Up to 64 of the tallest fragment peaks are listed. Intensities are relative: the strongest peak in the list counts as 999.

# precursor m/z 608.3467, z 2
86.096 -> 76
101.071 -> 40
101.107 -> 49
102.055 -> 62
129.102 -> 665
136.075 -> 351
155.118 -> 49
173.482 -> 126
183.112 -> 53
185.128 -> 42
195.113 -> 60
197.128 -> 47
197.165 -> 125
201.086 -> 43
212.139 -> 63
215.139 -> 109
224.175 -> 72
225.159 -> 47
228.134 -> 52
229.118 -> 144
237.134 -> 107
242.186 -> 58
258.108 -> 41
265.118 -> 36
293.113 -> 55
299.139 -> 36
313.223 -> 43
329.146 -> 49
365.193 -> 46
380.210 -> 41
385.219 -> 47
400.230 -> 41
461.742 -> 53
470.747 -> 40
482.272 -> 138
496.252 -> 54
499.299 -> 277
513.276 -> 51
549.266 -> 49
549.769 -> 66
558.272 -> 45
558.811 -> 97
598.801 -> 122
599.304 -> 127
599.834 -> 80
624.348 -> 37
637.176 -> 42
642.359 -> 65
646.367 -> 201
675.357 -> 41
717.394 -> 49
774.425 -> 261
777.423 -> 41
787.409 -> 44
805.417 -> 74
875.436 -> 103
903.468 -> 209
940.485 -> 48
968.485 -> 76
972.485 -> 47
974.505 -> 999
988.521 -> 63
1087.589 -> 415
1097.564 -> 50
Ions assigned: 86.096 is L/I immonium, 101.071 is Q immonium, 101.107 is a1, 102.055 is E immonium, 185.128 is int. LA, 201.086 is int. AE, 224.175 is b2-H2O, 225.159 is b2-NH3, 228.134 is y2-H2O, 229.118 is y2-NH3, 242.186 is b2, 258.108 is int. EQ, 313.223 is b3, 329.146 is int. AEQ, 385.219 is y3-NH3, 482.272 is y4-NH3, 499.299 is y4, 599.834 is precursor-NH3++, 646.367 is y5, 717.394 is b6, 774.425 is y6, 903.468 is y7, 974.505 is y8, 1087.589 is y9
Sequences that fit: {"KLAEQFPRQV": "99%"}
Precursor error: +1.4 ppm | Share of listed intensity explained: 50% | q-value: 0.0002 | Protein match: Transcription factor BTF3 homolog 4 (BTF3L4, Q96K17) | Residues: 115-124

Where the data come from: Taxon: Homo sapiens. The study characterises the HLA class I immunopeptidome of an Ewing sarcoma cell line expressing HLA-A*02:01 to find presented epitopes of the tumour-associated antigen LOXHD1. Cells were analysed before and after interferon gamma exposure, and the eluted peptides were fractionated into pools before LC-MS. Prep note: protease digestion skipped. Acquisition details: instrument Orbitrap Fusion, fragmentation HCD.